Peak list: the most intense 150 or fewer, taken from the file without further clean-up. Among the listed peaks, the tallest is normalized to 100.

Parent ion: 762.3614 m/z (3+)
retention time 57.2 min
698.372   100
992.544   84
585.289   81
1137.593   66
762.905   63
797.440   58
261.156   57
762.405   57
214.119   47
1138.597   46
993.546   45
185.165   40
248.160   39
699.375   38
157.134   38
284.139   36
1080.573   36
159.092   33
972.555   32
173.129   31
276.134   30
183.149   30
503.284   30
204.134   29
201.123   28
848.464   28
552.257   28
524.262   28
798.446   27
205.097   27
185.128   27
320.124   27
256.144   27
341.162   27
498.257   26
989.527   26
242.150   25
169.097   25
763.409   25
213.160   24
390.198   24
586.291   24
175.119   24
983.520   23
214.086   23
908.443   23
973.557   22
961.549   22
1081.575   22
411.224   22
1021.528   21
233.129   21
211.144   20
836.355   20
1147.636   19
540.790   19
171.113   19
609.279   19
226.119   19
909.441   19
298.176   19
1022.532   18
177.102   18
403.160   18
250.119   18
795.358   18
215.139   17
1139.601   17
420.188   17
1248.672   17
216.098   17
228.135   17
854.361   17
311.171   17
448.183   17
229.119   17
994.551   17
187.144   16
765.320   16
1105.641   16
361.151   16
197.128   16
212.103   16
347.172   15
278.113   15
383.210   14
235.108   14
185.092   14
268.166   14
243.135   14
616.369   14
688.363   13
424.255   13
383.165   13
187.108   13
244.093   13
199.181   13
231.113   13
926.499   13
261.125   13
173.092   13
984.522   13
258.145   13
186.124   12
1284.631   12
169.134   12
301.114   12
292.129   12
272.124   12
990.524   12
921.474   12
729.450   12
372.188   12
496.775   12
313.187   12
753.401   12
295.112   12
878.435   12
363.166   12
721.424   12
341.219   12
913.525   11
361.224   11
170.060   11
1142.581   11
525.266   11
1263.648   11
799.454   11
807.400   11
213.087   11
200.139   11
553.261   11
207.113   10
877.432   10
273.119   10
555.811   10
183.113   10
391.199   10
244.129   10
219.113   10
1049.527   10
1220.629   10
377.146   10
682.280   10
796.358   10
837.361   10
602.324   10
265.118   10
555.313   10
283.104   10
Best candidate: FGDGAYATAFM(ox)GPWVISSYTK (0.99)
Modifications: oxidation on M11 | Precursor mass error: +4.9 ppm | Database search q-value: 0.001 | Taxon: Acetivibrio thermocellus | Observed mass: 2284.062 Da | Peptide ends: one end was not made by the enzyme | Stretches of unproven order: F1-G2, Y6-A7, T8-A9, T20-K21
Peak labels: 698.372 -> y6+, 585.289 -> y5+, 1137.593 -> y10+, 797.440 -> y7+, 1138.597 -> y10+ isotope, 248.160 -> y2+, 699.375 -> y6+ isotope, 284.139 -> y5-H2O++, 1080.573 -> y9+, 159.092 -> immonium W, 798.446 -> y7+ isotope, 205.097 -> b2+, 320.124 -> b3+, 341.162 -> internal GPW, 498.257 -> y4+, 586.291 -> y5+ isotope, 983.520 -> y8+, 1081.575 -> y9+ isotope, 411.224 -> y3+, 836.355 -> b9-H2O+, 540.790 -> y9++, 226.119 -> internal ATA-H2O, 177.102 -> a2+, 1139.601 -> y10+ 2nd isotope, 420.188 -> a5+, 854.361 -> b9+, 448.183 -> b5+, 765.320 -> b8-H2O+, 383.210 -> internal PWV, 244.093 -> internal DGA, 984.522 -> y8+ isotope, 1284.631 -> y11+, 301.114 -> internal GDGA, 292.129 -> a3+, 363.166 -> internal GAYA, 799.454 -> y7+ 2nd isotope, 391.199 -> internal ATAF, 244.129 -> internal ATA, 1220.629 -> y11-CH4SO+, 377.146 -> b4+, 682.280 -> b7+, 837.361 -> b9-H2O+ isotope

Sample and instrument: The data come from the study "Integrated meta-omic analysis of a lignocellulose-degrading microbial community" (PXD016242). Recorded for this sample: organism: SEM1b microbial consortium (Ruminiclostridium thermocellum, Coprothermobacter proteolyticus, Methanothermobacter thermautotrophicus and others); material: cells from culture; medium: spruce cellulose medium; time: 23 h. The proteins underwent trypsin digestion. Acquisition details: instrument Q Exactive, fragmentation HCD.